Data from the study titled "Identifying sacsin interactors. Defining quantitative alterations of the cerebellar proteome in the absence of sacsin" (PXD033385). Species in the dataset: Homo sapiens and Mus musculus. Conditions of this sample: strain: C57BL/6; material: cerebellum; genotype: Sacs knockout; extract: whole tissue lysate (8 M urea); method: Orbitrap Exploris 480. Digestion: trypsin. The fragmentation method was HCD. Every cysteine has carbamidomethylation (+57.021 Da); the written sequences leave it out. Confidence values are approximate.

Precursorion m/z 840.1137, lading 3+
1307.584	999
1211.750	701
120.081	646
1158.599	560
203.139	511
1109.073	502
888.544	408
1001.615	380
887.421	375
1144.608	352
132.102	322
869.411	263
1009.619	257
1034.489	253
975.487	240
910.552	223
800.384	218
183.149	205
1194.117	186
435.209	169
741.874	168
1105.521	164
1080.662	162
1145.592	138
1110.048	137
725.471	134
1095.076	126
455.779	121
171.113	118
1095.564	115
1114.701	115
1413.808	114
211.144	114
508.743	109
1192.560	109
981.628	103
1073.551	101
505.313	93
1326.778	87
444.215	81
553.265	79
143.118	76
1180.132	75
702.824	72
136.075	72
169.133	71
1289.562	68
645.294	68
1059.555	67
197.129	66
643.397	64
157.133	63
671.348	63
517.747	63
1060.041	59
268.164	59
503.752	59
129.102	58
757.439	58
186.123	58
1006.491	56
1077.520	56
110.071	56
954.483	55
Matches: {"NVREATESFASDPILYRPVAVAL": "firm"}
Modified residues: none; Mass error: -1.4 ppm; Backbone bonds with an ion: 15 of 22; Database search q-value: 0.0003; Source protein: Pyruvate kinase PKM (Pkm, P52480); Position in protein: 90-112; Neutral mass: 2517.319 Da; Cleavage: one end was not made by the enzyme
Identified fragments: b12+ at 1307.584; y11+ at 1211.750; Imm-F at 120.081; b21++ at 1158.599; y2+ at 203.139; b20++ at 1109.073; y9+ at 1001.615; b8+ at 887.421; y21-NH3++ at 1144.608; y1+ at 132.102; b8-H2O+ at 869.411; b9+ at 1034.489; b17++ at 975.487; b7+ at 800.384; internal-PI-CO at 183.149; b22++ at 1194.117; b8-H2O++ at 435.209; b10+ at 1105.521; y7+ at 725.471; internal-VA at 171.113; y10+ at 1114.701; y13+ at 1413.808; internal-PI at 211.144; b9-H2O++ at 508.743; b11+ at 1192.560; b19++ at 1073.551; y12+ at 1326.778; b8++ at 444.215; b10++ at 553.265; internal-VA-CO at 143.118; b13++ at 702.824; Imm-Y at 136.075; internal-PV-CO at 169.133; b12-H2O+ at 1289.562; b12-H2O++ at 645.294; internal-PV at 197.129; internal-PILYR at 643.397; b6+ at 671.348; b9++ at 517.747; internal-PVA at 268.164; a2+ at 186.123; a9+ at 1006.491